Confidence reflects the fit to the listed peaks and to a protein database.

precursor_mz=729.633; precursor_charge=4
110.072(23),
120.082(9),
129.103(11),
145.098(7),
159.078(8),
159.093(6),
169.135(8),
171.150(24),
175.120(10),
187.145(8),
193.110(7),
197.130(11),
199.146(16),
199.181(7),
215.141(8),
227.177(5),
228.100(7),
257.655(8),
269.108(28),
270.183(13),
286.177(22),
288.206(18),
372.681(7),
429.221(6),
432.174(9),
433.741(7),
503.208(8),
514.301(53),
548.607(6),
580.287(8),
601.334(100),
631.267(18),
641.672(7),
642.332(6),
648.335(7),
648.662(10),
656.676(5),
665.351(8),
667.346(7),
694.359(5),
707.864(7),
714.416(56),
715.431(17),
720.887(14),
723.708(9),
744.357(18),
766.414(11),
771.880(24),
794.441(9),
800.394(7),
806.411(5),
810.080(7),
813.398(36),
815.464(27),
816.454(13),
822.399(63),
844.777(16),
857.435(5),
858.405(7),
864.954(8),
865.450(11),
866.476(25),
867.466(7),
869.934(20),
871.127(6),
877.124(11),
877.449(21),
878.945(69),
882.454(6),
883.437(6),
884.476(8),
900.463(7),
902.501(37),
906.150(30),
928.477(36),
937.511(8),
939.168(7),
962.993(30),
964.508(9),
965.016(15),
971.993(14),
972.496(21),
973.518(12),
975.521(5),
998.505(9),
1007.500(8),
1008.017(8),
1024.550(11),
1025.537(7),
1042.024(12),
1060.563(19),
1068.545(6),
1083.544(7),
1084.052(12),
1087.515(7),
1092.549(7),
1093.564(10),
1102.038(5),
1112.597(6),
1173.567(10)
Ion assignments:
110.072: immonium H
159.078: internal-SA
175.120: y1
187.145: internal-IT-CO
197.130: internal-IT-H2O
199.181: internal-II-CO
215.141: internal-IT
227.177: internal-II
257.655: y4++
269.108: b2
288.206: y2
372.681: b6++
429.221: b7++
432.174: b3
503.208: b4
514.301: y4
548.607: b14+++
601.334: y5
631.267: b5
648.335: b17+++
714.416: y6
744.357: b6
771.880: b13++
813.398: b14-H2O++
815.464: y7
822.399: b14++
857.435: b7
869.934: b15-H2O++
878.945: b15++
884.476: y8-H2O
902.501: y8
928.477: b16++
962.993: b17-H2O++
971.993: b17++
972.496: b17++ iso1
998.505: b18-H2O++
1007.500: b18++
1042.024: b19-H2O++
1060.563: y10
1092.549: b20-H2O++
Plausible peptides: {"HMYAQIIDDERGITLVSASTLSPELR": "very high"}
Formula: C126H207N35O42S
Theoretical neutral mass: 2914.4859 Da
Cleavages seen: 18 of 25
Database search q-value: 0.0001
From protein: Large ribosomal subunit protein uL18 (rplR, A0A1M6G9C2)
Measured neutral mass: 2914.503 Da
Residues the ladder does not order: H1-M2, D8-I13, P23-E24

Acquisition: The sample was taken from Desulfofundulus sp. TPOSR. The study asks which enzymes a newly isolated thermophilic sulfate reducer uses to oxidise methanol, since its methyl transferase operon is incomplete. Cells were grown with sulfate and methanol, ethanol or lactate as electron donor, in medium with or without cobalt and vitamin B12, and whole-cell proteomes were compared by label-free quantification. The sample: strain: TPOSR (DSM 110707); genome: GCF_011393055.1; material: cells; treatment: lactate (20 mM) as electron donor; time: mid-exponential phase. enzyme=trypsin. These are HCD spectra acquired on Orbitrap Exploris 480.